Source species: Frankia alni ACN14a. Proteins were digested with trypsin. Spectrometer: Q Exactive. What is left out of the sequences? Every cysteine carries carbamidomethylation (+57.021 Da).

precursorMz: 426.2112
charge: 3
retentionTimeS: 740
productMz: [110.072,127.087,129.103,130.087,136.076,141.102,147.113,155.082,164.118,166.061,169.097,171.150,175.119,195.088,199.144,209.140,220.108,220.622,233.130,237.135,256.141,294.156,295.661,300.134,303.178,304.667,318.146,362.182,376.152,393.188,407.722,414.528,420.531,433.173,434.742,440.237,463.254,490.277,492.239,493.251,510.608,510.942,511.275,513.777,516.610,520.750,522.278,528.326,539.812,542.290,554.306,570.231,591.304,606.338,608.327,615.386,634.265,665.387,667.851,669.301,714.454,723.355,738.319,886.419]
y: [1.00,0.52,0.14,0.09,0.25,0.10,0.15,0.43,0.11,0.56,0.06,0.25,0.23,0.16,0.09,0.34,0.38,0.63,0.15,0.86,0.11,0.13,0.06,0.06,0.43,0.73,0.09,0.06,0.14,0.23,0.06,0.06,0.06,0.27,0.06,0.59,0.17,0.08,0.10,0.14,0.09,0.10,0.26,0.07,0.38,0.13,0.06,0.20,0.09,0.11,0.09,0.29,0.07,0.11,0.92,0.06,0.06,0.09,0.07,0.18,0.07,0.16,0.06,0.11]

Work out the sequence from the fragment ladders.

The neutral mass calculated from the precursor m/z 426.2112 and charge 3+ is 1275.612 Da.

y ladder as read from the C-terminus, with water plus a proton (19.018) as the base:
y1 175.119: +156.101 = R
y ion 303.178: +128.059 = a gap, perhaps Q, or A + G
y ion 440.237: +137.059 = H
y ion 511.275: +71.038 = A
y ion 608.327: +97.052 = P
y ion 723.355: +115.028 = D
y ion 886.419: +163.064 = Y
Gap between the last y ion and the whole peptide (MH+): 390.20 = residues not identified by this step

b ions in order from the N-terminus, measured from a proton (1.007):
b2 237.135: +236.128 = a gap, perhaps H + V
b3 294.156: +57.021 = G
b ion 669.301: +375.145 = residues not identified by this step

Across the two ladders, b 294.156 to the complement of y 886.419: 97.05 = P

These steps get as far as <gap 236.128>GPYDPAH<gap 128.059>R, leaving the gaps open.

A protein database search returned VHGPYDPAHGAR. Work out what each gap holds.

Gap 236.128 -> VH (236.127)
Gap 128.059 -> GA (128.059)
Whole peptide: calculated 1275.611 Da, measured 1275.612.

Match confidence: almost certain, 99%
Fragment annotation:
y1: 175.12
y3: 303.18
y4: 440.24
y4^2: 220.62
y5: 511.28
y5^2: 256.14
y6: 608.33
y6^2: 304.67
y7: 723.36
y7^2: 362.18
y8: 886.42
y9^2: 492.24
y10^2: 520.75
y11^3: 393.19
b2: 237.14
b3: 294.16
b6: 669.30
y6-17: 591.30
a2: 209.14
internal GP-28: 127.09
internal PA-28: 141.10
internal GP: 155.08
internal PA: 169.10
internal HG: 195.09
internal GPY: 318.15
internal PYD: 376.15
internal GPYD: 433.17
immonium H: 110.07
immonium Y: 136.08
Another precursor seems to contribute: HVQQLVK, 2+, precursor 426.26. Ions: y1 147.11, b4 493.25, b5 606.34, y5 615.39, y6 714.45